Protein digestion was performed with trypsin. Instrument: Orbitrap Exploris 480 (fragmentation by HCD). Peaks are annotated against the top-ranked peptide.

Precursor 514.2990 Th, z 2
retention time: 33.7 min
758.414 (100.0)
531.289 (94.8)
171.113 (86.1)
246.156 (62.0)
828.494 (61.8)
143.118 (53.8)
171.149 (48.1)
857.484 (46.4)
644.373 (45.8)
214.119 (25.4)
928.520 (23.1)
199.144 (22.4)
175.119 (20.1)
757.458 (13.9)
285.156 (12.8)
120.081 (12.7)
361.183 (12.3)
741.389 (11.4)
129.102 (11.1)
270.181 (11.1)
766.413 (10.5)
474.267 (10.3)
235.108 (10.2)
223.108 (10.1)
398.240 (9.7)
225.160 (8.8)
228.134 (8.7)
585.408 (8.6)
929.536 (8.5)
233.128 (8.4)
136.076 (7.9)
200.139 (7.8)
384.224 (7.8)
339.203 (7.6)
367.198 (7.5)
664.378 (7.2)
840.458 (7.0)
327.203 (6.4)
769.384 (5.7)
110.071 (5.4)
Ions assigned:
  175.119 y1 +R
  246.156 y2 +A
  361.183 y3 +D
  474.267 y4 +I
  531.289 y5 +G
  644.373 y6 +L
  758.414 y7 +N
  857.484 y8 +V
  928.520 y9 +A
  171.113 b2 +VA
  270.181 b3 +V
  384.224 b4 +N
  741.389 y7-NH3
  840.458 y8-NH3
  367.198 b4-NH3
  143.118 a2
  200.139 NL-CO internal
  214.119 VN internal
  228.134 NL internal
  285.156 AVN internal
  327.203 VNL internal
  398.240 AVNL internal
Top candidate: VAVNLGIDAR - near certain, 99%
Modified residues: none; Monoisotopic mass: 1026.5822 Da; Error: +1.2 ppm; Explained intensity: 71%; Cleavages seen: 9 of 9; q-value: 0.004; Precursor neutral mass: 1026.583 Da; Termini: one end was not made by the enzyme